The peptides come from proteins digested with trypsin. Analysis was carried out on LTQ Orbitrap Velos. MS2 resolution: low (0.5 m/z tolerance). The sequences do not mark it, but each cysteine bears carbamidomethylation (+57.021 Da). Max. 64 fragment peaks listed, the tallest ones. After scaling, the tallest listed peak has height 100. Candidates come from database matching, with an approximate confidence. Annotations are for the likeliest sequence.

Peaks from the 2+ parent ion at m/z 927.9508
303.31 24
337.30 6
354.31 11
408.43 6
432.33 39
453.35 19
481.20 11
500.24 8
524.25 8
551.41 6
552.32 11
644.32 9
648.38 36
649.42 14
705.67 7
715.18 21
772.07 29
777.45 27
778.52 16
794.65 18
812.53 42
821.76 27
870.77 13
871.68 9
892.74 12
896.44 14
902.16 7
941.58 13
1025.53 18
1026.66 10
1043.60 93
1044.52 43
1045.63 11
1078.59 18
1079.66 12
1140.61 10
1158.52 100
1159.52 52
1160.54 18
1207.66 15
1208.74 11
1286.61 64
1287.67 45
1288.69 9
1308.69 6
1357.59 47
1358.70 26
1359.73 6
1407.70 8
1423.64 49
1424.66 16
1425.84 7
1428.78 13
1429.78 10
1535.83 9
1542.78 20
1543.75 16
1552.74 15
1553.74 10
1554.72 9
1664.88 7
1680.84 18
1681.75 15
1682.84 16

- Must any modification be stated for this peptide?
  No reportable modification.

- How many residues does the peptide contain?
  It contains 17 residues.

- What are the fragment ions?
  y2 +KR at 303.31, y3 +E at 432.33, y5 +TD at 648.38, y6 +E at 777.45, y8 +EH at 1043.60, y9 +D at 1158.52, y10 +K at 1286.61, y11 +A at 1357.59, y12 +A at 1428.78, y12^2 at 715.18, y13 +N at 1542.78, y13^2 at 772.07, y14^2 +V at 821.76, b9 at 812.53, b10 +E at 941.58, b11 +H at 1078.59, b12 +E at 1207.66, b13 +T at 1308.69, b14 +D at 1423.64, b15 +E at 1552.74, b16 +K at 1680.84, y7-H2O at 896.44, y8-H2O at 1025.53, y9-H2O at 1140.61, b6-NH3 at 481.20, b7-H2O at 551.41, b7-NH3 at 552.32, y5 isotope at 649.42, y6 isotope at 778.52, y8-H2O isotope at 1026.66, y8 isotope at 1044.52, b11 isotope at 1079.66, y9 isotope at 1159.52, b12 isotope at 1208.74, y10 isotope at 1287.67, y11 isotope at 1358.70, b14 isotope at 1424.66, y12 isotope at 1429.78, y13 isotope at 1543.75, b15 isotope at 1553.74, b16 isotope at 1681.75

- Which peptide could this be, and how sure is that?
  GGVVNAAKDEHETDEKR
Est. probability: 99%